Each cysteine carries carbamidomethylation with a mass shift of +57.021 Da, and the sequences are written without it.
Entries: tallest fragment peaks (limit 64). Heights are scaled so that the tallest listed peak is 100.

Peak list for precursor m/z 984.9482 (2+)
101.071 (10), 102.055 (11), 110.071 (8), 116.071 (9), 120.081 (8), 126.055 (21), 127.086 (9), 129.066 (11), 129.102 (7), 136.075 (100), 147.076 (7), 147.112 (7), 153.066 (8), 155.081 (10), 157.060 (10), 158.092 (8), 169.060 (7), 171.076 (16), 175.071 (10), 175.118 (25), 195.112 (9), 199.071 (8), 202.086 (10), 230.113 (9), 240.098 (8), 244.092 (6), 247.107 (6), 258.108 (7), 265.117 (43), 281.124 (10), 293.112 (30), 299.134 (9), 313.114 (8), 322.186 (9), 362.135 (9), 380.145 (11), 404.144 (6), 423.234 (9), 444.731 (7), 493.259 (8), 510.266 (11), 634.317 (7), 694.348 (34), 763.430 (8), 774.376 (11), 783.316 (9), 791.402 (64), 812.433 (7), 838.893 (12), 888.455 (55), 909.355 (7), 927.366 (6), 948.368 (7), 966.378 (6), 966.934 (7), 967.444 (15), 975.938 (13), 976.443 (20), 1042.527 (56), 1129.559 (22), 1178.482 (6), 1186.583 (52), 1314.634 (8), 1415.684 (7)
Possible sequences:
* YESSSTQGSGPPPPSSTFR (prob. 0.99)
Chemical formula: C84H125N23O32; Calculated monoisotopic mass: 1967.8861 Da; Precursor mass error: -2.2 ppm; Share of listed intensity explained: 77%; Cleavages seen: 15 of 18; Order not fixed by the main ion series: Y1-E2, P14-S15
Fragment annotation:
101.07: Q immonium
102.06: E immonium
120.08: F immonium
127.09: internal GP-CO
136.08: Y immonium
147.08: internal SS-CO
155.08: internal GP
157.06: internal SS-H2O
158.09: y(1)-NH3
175.07: internal SS
175.12: y(1)
195.11: internal PP
230.11: internal TQ
265.12: a(2)
293.11: b(2)
299.13: internal GSGP
322.19: y(2)
362.14: b(3)-H2O
380.15: b(3)
423.23: y(3)
493.26: y(9)²⁺
510.27: y(4)
694.35: y(6)
774.38: y(7)-NH3
783.32: b(7)
791.40: y(7)
838.89: y(17)²⁺
888.46: y(8)
909.36: b(9)-H2O
927.37: b(9)
966.38: b(10)-H2O
975.94: precursor-H2O²⁺
976.44: precursor-NH3²⁺
1042.53: y(10)
1129.56: y(11)
1178.48: b(12)
1186.58: y(12)
1314.63: y(13)
1415.68: y(14)

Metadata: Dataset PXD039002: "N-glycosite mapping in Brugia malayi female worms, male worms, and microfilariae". organism=Brugia malayi. Sample details: material: microfilariae; time: microfilariae; treatment: PNGase F deglycosylation in 18O water; extract: total tryptic peptides (no enrichment). Digestion protease: trypsin. Acquired on Q Exactive with HCD.